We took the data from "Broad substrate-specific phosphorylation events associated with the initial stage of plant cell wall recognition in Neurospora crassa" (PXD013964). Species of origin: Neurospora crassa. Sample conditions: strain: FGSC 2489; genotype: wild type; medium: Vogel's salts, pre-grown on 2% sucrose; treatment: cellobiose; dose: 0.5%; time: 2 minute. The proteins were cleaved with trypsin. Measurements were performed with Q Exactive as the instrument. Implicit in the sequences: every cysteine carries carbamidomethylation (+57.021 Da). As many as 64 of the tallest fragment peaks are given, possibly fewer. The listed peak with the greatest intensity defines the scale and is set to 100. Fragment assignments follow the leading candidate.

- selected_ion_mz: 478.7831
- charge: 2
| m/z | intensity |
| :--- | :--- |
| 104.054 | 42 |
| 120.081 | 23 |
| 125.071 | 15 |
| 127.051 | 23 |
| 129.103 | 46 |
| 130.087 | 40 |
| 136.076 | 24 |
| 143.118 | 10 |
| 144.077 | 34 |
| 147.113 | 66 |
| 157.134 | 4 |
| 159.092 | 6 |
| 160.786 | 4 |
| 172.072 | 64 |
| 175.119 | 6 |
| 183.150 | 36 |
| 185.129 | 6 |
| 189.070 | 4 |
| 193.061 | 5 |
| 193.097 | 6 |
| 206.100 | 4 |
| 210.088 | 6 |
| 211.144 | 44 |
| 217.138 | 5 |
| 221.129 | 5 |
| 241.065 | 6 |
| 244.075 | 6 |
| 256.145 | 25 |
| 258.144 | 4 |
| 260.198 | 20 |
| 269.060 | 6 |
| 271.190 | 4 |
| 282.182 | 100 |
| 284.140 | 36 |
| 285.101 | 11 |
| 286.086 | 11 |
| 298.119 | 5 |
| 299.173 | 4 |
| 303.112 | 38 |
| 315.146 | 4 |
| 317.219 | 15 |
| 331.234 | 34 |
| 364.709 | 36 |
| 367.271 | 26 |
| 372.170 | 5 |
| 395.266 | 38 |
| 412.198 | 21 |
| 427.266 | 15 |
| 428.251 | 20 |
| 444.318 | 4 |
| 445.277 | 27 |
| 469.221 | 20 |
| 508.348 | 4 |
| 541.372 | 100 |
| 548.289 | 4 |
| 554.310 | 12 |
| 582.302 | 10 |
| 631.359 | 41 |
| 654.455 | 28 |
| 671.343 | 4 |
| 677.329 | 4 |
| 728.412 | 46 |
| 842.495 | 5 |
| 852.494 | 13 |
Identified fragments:
147.113  y1 +K
260.198  y2 +I
331.234  y3 +A
444.318  y4 +I
541.372  y5 +P
271.190  y5²⁺
654.455  y6 +L
172.072  b2 +NG
303.112  b3 +M
129.103  y1-H2O
130.087  y1-NH3
285.101  b3-H2O
286.086  b3-NH3
144.077  a2
282.182  int PIA
395.266  int LPIA
104.054  Imm-M
Peptide call: NGMLPIAIK (confidence 99%)
Modified residues: none | Molecular formula: C43H77N11O11S | Precursor error: -0.9 ppm | Protein match: 3-isopropylmalate dehydratase (leu-2, Q7RZ87) | Observed mass: 955.552 Da | Residues the ladder does not order: N1-G2